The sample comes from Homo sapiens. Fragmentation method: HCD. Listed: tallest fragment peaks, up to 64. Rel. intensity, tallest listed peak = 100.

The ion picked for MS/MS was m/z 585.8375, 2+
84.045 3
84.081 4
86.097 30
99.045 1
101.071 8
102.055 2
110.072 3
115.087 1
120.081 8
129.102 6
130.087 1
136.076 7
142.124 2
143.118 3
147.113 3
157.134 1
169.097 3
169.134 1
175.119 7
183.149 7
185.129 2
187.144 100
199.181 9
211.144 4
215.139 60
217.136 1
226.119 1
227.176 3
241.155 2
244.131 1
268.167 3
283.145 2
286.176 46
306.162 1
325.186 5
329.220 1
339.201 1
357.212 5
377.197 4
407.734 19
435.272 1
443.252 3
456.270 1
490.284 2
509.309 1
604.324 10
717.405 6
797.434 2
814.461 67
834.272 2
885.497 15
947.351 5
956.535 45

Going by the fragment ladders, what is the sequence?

Charge 2+ and m/z 585.8375 put the neutral mass of the precursor at 1169.660 Da.

y ladder, starting at 19.018 for water plus a proton, read from the C-terminus:
y1 175.119: +156.101 = R
y2 306.162: +131.043 = M
y3 377.197: +71.035 = A
y4 490.284: +113.087 = L/I
y5 604.324: +114.040 = N
y6 717.405: +113.081 = L/I
y7 814.461: +97.056 = P
y8 885.497: +71.036 = A
y9 956.535: +71.038 = A
MH+ exceeds the last y ion by 214.13, corresponding to a gap (could be L/I + T, in either order)

b ladder, read from the N-terminal end, beginning with a proton (1.007):
b2 215.139: +214.132 = a gap (could be L/I + T, in either order)
b3 286.176: +71.037 = A
b4 357.212: +71.036 = A

The steps fix [214.132]AAPLNLAMR, where a mass stands for residues that they leave open. Mass does not tell L from I, so L stands for either.

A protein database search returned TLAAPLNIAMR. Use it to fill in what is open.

214.132: TL, 214.132 by calculation
The whole peptide comes to 1169.659 Da, against 1169.660 measured.

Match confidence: almost certain
Ion assignments:
Imm-L/I	86.097
int. LA-CO	157.134
int. AP	169.097
y1+	175.119
int. PL-CO	183.149
int. LA	185.129
a2+	187.144
int. PL	211.144
b2+	215.139
b3-H2O+	268.167
b3+	286.176
y2+	306.162
int. PLN	325.186
a4+	329.220
b4-H2O+	339.201
b4+	357.212
y3+	377.197
y7++	407.734
y8++	443.252
y4+	490.284
int. PLNIA	509.309
y5+	604.324
y6+	717.405
y7-NH3+	797.434
y7+	814.461
y8+	885.497
y9+	956.535